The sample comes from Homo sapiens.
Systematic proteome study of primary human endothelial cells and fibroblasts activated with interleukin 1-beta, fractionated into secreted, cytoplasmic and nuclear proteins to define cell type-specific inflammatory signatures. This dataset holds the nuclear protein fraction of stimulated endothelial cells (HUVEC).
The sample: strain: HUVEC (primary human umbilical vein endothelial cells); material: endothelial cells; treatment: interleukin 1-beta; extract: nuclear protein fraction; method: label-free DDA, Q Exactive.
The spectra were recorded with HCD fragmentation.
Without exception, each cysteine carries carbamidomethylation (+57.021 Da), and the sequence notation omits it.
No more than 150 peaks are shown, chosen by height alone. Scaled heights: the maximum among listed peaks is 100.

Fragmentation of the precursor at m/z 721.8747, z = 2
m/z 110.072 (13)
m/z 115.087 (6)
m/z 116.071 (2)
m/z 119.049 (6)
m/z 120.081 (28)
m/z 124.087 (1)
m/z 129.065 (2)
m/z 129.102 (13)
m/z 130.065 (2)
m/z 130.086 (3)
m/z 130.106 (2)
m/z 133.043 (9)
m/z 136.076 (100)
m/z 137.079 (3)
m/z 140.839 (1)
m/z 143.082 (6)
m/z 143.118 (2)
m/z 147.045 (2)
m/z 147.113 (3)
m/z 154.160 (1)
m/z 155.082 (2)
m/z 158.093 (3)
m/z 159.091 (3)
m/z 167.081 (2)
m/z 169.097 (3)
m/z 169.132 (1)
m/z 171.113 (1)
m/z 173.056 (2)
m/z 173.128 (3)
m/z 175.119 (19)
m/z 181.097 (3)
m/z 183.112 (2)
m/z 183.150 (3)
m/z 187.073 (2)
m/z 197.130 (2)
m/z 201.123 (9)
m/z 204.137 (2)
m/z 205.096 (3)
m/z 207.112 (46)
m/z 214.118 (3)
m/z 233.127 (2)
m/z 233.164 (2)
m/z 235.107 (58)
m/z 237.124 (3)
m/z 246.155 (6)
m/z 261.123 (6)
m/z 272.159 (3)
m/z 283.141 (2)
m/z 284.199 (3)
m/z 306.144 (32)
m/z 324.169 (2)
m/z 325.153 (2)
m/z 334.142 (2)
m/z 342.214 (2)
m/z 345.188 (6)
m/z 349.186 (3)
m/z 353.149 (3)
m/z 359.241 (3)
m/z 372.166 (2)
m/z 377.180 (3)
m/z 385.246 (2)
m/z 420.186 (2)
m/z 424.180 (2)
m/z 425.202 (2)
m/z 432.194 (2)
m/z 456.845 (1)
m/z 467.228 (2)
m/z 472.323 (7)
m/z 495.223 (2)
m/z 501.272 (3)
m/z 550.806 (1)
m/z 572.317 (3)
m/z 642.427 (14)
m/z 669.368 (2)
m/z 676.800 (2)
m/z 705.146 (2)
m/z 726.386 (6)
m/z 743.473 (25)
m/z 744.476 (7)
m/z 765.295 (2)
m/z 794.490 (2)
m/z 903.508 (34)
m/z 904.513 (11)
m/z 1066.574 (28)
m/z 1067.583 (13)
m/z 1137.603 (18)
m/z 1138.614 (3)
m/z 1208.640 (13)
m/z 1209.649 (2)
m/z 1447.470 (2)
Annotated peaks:
- 175.119: y1
- 246.155: y2
- 359.241: y3
- 472.323: y4
- 642.427: y6
- 743.473: y7
- 903.508: y8
- 1066.574: y9
- 1137.603: y10
- 1208.640: y11
- 235.107: b2
- 306.144: b3
- 377.180: b4
- 158.093: y1-NH3
- 342.214: y3-NH3
- 207.112: a2
- 349.186: a4
- 115.087: int. AA-CO
- 143.082: int. AA
- 143.118: int. GL-CO
- 171.113: int. GL
- 214.118: int. AAA
- 272.159: int. TGL
- 284.199: int. GLL
- 385.246: int. TGLL
- 133.043: imm C(cam)
- 136.076: imm Y
- 137.079: imm Y 13C
- 744.476: y7 13C
- 904.513: y8 13C
- 1067.583: y9 13C
- 1138.614: y10 13C
- 1209.649: y11 13C
Suggested sequence: YAAAYCTGLLLAR
Confidence in the match: 99%
Molecular formula: C65H103N17O18S
Calculated mass: 1441.7388 Da
Explained intensity: 72%
Taxon: Homo sapiens
Measured neutral mass: 1441.735 Da
Order not shown by the fragments: Y1-A2, G8-L9